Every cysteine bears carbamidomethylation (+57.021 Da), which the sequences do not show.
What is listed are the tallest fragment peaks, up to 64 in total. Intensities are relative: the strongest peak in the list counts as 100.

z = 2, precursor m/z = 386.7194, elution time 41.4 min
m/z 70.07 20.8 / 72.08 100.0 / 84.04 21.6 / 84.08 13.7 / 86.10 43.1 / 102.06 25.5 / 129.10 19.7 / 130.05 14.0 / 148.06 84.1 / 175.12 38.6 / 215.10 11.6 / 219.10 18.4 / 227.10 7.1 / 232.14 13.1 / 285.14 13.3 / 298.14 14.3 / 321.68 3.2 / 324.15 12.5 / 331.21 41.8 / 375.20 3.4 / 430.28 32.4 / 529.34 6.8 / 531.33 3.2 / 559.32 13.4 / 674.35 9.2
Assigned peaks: [(72.08, "imm(V)"), (84.04, "imm(E-H2O)"), (102.06, "a1"), (175.12, "y1"), (232.14, "y2"), (331.21, "y3"), (430.28, "y4"), (529.34, "y5")]
Putative IDs:
* ENVVVGR (99%)
Molecular formula: C32H57N11O11; Mass error: +0.4 ppm; Explained intensity: 48%; Backbone bonds with an ion: 5 of 6; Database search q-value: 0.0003; Source protein: DNA-directed RNA polymerase subunit beta' (rpoC, Q88QP1)

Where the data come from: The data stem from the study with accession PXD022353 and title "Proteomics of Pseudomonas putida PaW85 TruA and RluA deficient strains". The sample analysed here came from Pseudomonas putida KT2440. Recorded for this sample: strain: PaW85 (KT2440 isogenic); material: whole cells; genotype: truA deletion; medium: M9 glucose + casamino acids; time: mid-log phase. The peptides result from digestion with trypsin. Data acquired on LTQ Orbitrap XL.